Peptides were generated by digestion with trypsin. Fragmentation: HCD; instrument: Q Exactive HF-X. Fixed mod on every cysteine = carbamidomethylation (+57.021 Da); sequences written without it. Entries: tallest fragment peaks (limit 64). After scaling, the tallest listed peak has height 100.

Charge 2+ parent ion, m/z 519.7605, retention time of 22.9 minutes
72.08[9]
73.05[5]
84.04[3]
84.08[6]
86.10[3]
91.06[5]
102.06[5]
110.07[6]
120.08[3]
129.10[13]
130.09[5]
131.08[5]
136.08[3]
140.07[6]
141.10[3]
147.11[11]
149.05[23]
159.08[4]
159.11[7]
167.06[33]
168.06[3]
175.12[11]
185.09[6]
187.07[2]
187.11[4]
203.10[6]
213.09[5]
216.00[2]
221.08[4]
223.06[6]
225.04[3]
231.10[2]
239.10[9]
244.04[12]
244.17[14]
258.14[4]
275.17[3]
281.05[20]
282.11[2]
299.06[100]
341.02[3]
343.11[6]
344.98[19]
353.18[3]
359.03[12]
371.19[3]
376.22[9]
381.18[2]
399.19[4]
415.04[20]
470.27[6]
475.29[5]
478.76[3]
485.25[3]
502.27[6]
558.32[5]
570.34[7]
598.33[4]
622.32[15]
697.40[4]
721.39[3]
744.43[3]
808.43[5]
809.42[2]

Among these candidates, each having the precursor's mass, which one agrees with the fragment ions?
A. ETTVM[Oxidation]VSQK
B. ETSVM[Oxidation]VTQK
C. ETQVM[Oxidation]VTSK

ETSVM[Oxidation]VTQK, choice B.

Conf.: 0.99
Interpreted peaks:
immonium V	72.08
immonium E-H2O	84.04
immonium K-NH3	84.08
a1	102.06
y1-H2O	129.10
y1-NH3	130.09
y1	147.11
a2	203.10
b2-H2O	213.09
b2	231.10
y2-NH3	258.14
y2	275.17
y3	376.22
b4-H2O	399.19
y4	475.29
y5-CH4SO	558.32
y5	622.32
y6	721.39
y7-CH4SO	744.43
y7	808.43